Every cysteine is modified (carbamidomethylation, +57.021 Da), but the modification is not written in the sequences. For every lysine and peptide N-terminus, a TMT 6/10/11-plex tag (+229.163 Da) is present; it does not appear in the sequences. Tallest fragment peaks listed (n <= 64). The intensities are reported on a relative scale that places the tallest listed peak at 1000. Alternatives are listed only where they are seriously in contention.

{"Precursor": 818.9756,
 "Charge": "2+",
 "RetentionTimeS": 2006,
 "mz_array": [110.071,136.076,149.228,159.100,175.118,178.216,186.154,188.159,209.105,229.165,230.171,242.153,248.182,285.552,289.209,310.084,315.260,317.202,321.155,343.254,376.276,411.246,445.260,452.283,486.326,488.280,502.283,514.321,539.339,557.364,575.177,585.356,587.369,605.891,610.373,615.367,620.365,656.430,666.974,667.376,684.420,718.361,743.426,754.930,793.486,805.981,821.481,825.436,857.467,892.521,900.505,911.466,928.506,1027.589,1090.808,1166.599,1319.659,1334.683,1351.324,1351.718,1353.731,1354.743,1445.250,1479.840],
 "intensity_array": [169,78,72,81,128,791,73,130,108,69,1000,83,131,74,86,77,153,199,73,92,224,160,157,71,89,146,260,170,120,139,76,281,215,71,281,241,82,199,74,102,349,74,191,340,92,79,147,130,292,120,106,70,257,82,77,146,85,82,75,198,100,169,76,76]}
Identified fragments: 136.08 immonium Y | 230.17 whole tag | 289.21 a1 | 317.20 b1 | 376.28 y1 | 445.26 b2 | 502.28 b3 | 539.34 y2 | 587.37 a4 | 610.37 y3 | 615.37 b4 | 743.43 b5 | 857.47 b6 | 900.51 a7 | 928.51 b7
Peptide: SQGLQNAVAYK - 99%
From protein: Nebulin-related-anchoring protein (Nrap, Q80XB4) | Position in protein: 739-749 | Species: Mus musculus | Order taken from the database: none
Likely also present: LGNAVHAM(+15.99)IM(+15.99)YR, charge 2, m/z 818.93; its peaks: 175.12 y1 | 514.32 b3 | 585.36 b4 | 684.42 b5 | 821.48 b6 | 892.52 b7

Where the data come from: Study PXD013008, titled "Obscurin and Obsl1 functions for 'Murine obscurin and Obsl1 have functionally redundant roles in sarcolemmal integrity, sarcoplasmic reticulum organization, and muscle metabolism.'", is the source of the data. In terms of species, the sample is from Mus musculus. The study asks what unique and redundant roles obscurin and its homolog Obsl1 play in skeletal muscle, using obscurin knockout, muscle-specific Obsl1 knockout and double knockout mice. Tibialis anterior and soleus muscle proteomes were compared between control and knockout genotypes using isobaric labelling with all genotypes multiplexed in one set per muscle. Conditions of this sample: run type: fraction series; material: soleus muscle. The peptides result from digestion with trypsin. Acquisition: HCD on LTQ Orbitrap Elite.